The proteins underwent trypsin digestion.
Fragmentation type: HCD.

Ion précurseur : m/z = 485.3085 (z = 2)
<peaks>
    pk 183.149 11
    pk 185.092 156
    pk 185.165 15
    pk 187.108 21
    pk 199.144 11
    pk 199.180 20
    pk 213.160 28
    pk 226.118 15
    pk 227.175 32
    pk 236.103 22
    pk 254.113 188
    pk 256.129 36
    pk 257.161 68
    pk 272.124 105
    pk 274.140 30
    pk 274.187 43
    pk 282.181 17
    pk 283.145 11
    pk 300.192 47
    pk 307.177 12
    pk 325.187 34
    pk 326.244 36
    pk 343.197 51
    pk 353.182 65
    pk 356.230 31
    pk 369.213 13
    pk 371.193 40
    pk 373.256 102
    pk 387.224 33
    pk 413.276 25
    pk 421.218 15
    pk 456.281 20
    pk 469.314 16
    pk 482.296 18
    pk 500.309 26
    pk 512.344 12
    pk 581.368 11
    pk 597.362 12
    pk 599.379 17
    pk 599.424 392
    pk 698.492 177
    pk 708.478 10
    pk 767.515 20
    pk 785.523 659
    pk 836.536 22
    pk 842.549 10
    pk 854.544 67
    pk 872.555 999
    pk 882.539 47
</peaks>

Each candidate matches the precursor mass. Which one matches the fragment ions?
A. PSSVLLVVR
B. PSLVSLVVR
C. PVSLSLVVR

A, i.e. PSSVLLVVR. Matched ions (b and y): 10 for A, 6 for B and 4 for C.

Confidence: 99%
Annotation:
  185.092 b2
  185.165 internal-VL-CO
  187.108 internal-SV
  199.144 internal-VV
  199.180 internal-LL-CO
  213.160 internal-VL
  227.175 internal-LL
  254.113 b3-H2O
  256.129 internal-SSV-H2O
  257.161 y2-NH3
  272.124 b3
  274.140 internal-SSV
  274.187 y2
  282.181 internal-SVL-H2O
  300.192 internal-SVL
  326.244 internal-VLL
  343.197 a4
  353.182 b4-H2O
  356.230 y3-NH3
  371.193 b4
  373.256 y3
  387.224 internal-SSVL
  413.276 internal-SVLL
  469.314 y4-NH3
  597.362 b6
  599.424 y5
  698.492 y6
  767.515 y7-H2O
  785.523 y7
  854.544 y8-H2O
  872.555 y8